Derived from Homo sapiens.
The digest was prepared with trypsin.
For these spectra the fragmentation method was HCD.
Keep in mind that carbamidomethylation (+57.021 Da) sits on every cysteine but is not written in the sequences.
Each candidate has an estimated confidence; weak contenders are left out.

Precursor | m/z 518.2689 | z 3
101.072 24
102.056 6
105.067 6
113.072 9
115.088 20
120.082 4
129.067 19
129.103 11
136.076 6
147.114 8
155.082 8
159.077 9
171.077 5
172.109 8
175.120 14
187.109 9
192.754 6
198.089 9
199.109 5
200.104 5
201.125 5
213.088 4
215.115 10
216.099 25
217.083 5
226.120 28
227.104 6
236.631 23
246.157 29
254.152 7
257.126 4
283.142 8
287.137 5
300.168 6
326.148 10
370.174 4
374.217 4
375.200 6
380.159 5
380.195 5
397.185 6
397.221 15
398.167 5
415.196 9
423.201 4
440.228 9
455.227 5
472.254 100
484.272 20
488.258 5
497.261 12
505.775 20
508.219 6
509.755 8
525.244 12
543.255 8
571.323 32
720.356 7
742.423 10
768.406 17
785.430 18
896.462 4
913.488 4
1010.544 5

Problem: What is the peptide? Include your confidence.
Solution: GASQAGAPQGR(+0.98)VPEAR (prob. 99%)

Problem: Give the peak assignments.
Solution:
  101.072 a_2
  102.056 imm. E
  129.067 b_2
  159.077 int(AS)
  172.109 int(QA-CO)
  175.120 y_1
  198.089 b_3-H2O
  199.109 int(PE-CO)
  200.104 int(QA)
  215.115 int(GR(+0.98))
  216.099 b_3
  226.120 int(PQ)
  227.104 int(PE)
  236.631 y_4++
  246.157 y_2
  257.126 int(QAG)
  283.142 int(PQG)
  287.137 int(ASQ)
  326.148 b_4-H2O
  375.200 y_3
  397.185 b_5-H2O
  398.167 b_5-NH3
  415.196 b_5
  440.228 int(PQGR(+0.98))
  455.227 y_4-NH3
  472.254 y_4
  497.261 y_9-NH3++
  505.775 y_9++
  525.244 b_7-H2O
  543.255 b_7
  571.323 y_5
  768.406 y_7-NH3
  785.430 y_7
  896.462 y_8-NH3
  913.488 y_8
  1010.544 y_9

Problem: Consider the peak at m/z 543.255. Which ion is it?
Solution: m/z 543.255, ion b_7, the first 7 residues (GASQAGA), charge 1+.